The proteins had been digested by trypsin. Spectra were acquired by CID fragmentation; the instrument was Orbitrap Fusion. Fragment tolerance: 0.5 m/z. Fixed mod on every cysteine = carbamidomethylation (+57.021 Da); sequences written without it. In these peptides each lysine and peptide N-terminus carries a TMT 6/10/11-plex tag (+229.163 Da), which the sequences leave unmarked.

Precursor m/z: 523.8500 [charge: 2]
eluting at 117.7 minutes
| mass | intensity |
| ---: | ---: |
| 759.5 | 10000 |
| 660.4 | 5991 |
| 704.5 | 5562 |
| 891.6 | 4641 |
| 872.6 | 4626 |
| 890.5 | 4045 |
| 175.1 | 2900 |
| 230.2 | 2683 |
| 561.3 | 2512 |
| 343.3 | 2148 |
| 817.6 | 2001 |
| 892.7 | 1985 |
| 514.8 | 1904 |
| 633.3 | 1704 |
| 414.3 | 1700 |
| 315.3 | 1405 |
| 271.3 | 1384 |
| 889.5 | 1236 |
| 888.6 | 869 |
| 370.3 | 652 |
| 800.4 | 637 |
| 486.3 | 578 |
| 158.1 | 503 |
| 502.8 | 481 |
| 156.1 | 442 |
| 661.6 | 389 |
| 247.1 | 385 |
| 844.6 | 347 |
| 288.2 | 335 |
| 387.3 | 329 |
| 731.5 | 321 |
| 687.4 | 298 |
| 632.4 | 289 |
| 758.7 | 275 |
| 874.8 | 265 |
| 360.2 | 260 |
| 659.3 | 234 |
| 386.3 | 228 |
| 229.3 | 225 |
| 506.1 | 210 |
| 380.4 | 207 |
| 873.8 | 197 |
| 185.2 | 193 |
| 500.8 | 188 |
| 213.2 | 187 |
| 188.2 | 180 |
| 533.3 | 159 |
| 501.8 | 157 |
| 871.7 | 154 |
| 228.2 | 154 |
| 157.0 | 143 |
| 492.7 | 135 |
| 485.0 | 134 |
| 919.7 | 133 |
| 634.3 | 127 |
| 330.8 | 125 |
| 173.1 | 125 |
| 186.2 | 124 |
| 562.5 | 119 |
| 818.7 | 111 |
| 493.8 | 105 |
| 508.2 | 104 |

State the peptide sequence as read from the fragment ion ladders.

For the precursor at m/z 523.8500 in charge state 2+, the neutral mass is 1045.685 Da.

Reading from the C-terminal end, the y series starts at water plus a proton (19.018):
y1 175.1: +156.1 = R
y2 288.2: +113.1 = L/I
y3 387.3: +99.1 = V
y4 486.3: +99.0 = V
y5 633.3: +147.0 = F
y6 704.5: +71.2 = A
What is left from the last y ion to MH+: 342.2 = L/I with the terminal +229.16

b series read N-terminus first; origin at a proton (1.007):
b1 343.3: +342.3 = L/I with the terminal +229.16
b2 414.3: +71.0 = A
b3 561.3: +147.0 = F
b4 660.4: +99.1 = V
b5 759.5: +99.1 = V
b6 872.6: +113.1 = L/I
Step from the final b ion to the whole peptide (MH+ - H2O): 156.1 = R

The match is the peptide LAFVVLR. Its calculated mass is 1045.685 Da. The mass differences alone cannot distinguish L from I.

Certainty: 99%
Annotated peaks: 175.1: y1 | 288.2: y2 | 387.3: y3 | 486.3: y4 | 633.3: y5 | 704.5: y6 | 343.3: b1 | 414.3: b2 | 561.3: b3 | 660.4: b4 | 759.5: b5 | 872.6: b6 | 158.1: y1-17 | 370.3: y3-17 | 687.4: y6-17 | 315.3: a1 | 386.3: a2 | 632.4: a4 | 731.5: a5 | 844.6: a6 | 514.8: prec-18^2+ | 562.5: b3 isotope | 634.3: y5 isotope | 661.6: b4 isotope | 873.8: b6 isotope